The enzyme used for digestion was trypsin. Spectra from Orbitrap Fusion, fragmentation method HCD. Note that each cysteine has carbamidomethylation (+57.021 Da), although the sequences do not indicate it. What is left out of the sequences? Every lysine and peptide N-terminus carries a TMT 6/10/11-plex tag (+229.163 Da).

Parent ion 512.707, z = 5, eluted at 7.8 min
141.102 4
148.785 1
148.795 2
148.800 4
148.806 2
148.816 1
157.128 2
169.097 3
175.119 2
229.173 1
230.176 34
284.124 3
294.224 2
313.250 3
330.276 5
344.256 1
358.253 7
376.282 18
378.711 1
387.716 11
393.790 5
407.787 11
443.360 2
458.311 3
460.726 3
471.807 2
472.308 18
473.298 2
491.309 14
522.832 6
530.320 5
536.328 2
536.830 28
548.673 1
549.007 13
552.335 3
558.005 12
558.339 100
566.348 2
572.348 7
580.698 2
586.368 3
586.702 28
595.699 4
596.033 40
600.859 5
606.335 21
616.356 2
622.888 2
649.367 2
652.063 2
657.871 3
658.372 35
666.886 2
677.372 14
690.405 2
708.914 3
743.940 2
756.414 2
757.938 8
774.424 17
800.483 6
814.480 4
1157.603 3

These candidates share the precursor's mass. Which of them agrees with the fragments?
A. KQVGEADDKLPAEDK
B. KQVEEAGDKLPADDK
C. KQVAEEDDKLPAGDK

B, that is, KQVEEAGDKLPADDK.

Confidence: 99%
Peak annotations: internal PA-CO (141.102), internal PA (169.097), b1++ (294.224), b2++ (358.253), y1 (376.282), y5-H2O++ (378.711), y5++ (387.716), b3++ (407.787), b4++ (472.308), y2-H2O (473.298), y2 (491.309), internal GDK (530.320), b5++ (536.830), b9+++ (558.339), b6++ (572.348), b10+++ (596.033), b7++ (600.859), y3 (606.335), y7++ (622.888), b8-H2O++ (649.367), b12+++ (652.063), b8++ (658.372), y4 (677.372), b13+++ (690.405), y9++ (708.914), y5-H2O (756.414), y5 (774.424)